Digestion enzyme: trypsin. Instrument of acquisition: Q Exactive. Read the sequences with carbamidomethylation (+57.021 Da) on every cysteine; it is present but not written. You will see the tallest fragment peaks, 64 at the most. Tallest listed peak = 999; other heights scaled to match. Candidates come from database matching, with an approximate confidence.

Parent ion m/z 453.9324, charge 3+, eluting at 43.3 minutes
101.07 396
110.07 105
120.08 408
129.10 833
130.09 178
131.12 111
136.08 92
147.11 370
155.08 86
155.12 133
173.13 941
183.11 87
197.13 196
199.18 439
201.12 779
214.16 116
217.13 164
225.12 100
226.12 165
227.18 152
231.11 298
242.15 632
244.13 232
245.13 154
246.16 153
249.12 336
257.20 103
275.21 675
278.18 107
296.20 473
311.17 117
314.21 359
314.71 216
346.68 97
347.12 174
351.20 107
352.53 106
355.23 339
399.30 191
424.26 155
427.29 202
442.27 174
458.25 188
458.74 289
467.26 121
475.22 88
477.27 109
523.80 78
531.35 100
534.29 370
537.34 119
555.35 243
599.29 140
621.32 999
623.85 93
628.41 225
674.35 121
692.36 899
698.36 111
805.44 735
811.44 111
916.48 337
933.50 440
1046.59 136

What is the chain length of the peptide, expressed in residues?
Residues: 13.

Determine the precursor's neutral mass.
1358.775 Da. Working: subtract the proton mass 1.00728 from the m/z, then multiply by 3.

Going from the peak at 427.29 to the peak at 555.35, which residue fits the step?
Taking the difference yields 128.06, in agreement with glutamine (Q), residue mass 128.06.

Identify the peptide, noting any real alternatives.
LSLIQLASGSDKK
Match probability: 0.99
Lower-ranked matches: n/a

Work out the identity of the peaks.
mz,ion
621.32,y6+
173.13,a2+
692.36,y7+
129.10,y1-H2O+
201.12,b2+
805.44,y8+
275.21,y2+
242.15,internal-IQ
296.20,b3-H2O+
933.50,y9+
199.18,internal-LI-CO
101.07,immonium Q
534.29,y5+
147.11,y1+
314.21,b3+
355.23,internal-LIQ
916.48,y9-NH3+
458.74,y9-NH3++
555.35,b5+
244.13,internal-DK
427.29,b4+
399.30,a4+
458.25,y9-H2O++
130.09,y1-NH3+
347.12,internal-SGSD
442.27,internal-SLIQ
227.18,internal-LI
1046.59,y10+
467.26,y9++
674.35,y7-H2O+
537.34,b5-H2O+
311.17,y6++
214.16,internal-IQ-CO
477.27,y4+
257.20,y2-H2O+
346.68,y7++
623.85,y12++
183.11,b2-H2O+
523.80,y10++

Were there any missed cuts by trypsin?
Total missed: 1 (after K12).

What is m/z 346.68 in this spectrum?
That's y7++ at m/z 346.68, in other words the last 7 residues (ASGSDKK), charge 2+.